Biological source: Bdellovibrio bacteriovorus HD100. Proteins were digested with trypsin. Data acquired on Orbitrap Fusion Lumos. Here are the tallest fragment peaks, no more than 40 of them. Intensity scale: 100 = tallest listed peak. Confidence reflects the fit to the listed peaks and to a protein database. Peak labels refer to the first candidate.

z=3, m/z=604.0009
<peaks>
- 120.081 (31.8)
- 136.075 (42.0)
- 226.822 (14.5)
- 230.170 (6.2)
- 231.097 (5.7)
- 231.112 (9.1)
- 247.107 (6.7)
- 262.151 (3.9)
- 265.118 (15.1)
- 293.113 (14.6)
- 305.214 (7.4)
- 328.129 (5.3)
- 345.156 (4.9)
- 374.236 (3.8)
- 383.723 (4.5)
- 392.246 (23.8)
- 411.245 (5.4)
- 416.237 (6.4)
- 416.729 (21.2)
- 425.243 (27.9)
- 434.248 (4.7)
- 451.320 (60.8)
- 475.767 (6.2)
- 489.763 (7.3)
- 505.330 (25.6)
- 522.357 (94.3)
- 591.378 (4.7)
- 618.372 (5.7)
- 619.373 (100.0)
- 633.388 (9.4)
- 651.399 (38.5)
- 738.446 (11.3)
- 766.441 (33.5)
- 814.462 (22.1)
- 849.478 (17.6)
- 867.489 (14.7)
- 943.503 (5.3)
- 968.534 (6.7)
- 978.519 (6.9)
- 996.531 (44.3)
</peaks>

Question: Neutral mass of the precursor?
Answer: 1808.981 Da, obtained as 3 × (m/z − 1.00728).

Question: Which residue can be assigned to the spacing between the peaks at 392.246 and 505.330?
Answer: Spacing 113.084 -> leucine or isoleucine (L/I), residue mass 113.084.

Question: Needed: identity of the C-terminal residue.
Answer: Lysine (K)

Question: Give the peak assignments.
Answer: 451.320: y1, 522.357: y2, 651.399: y3, 814.462: y4, 943.503: y5, 392.246: b1, 505.330: b2, 619.373: b3, 766.441: b4, 867.489: b5, 996.531: b6, 633.388: y3-H2O, 849.478: b5-H2O, 978.519: b6-H2O, 591.378: a3, 738.446: a4, 968.534: a6, 231.097: internal TE, 265.118: internal EY-CO, 293.113: internal EY, 120.081: imm(F), 136.075: imm(Y), 305.214: whole tag

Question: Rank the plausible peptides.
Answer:
1) [+304.2071]-SLNFTEYEAK[+304.2071]	99%

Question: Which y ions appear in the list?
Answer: y1, y2, y3, y4 and y5.